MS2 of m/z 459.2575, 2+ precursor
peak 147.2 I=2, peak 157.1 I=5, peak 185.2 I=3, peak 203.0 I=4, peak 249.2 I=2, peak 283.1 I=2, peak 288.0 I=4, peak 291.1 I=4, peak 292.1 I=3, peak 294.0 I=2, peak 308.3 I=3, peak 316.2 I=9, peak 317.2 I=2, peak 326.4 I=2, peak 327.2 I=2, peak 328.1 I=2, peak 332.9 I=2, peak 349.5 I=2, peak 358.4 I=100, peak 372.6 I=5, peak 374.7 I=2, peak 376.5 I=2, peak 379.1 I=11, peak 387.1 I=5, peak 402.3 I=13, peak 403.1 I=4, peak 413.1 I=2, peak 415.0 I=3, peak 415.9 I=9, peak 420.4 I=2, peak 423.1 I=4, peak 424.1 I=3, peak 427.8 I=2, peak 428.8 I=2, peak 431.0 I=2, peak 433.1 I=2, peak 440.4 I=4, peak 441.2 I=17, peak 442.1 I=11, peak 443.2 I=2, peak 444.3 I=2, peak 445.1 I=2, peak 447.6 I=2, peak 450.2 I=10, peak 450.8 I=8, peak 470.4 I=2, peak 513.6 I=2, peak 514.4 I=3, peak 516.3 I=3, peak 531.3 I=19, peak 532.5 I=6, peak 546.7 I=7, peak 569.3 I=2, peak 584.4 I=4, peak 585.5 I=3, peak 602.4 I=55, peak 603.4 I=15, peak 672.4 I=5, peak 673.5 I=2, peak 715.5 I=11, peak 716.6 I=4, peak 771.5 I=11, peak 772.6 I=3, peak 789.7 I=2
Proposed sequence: SDIAERVK
Est. probability: 99%
Chemical formula: C38H68N12O14 | Monoisotopic mass: 916.4978 Da | Intensity explained: 66% | Bond coverage: 7 of 7 | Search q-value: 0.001 | Observed mass: 916.500 Da | Order not shown by the fragments: none
What each peak is:
mz,ion
203.0,b2
316.2,b3
358.4,y6 2+
387.1,b4
402.3,y3
403.1,y3 isotope
415.9,y7 2+
450.2,prec-H2O 2+
516.3,b5
531.3,y4
532.5,y4 isotope
584.4,y5-H2O
602.4,y5
603.4,y5 isotope
672.4,b6
673.5,b6 isotope
715.5,y6
716.6,y6 isotope
771.5,b7
772.6,b7 isotope

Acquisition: Peptides were generated by digestion with trypsin. Instrument: LTQ Orbitrap Elite. Fragment masses are of low resolution, good to about 0.5 m/z.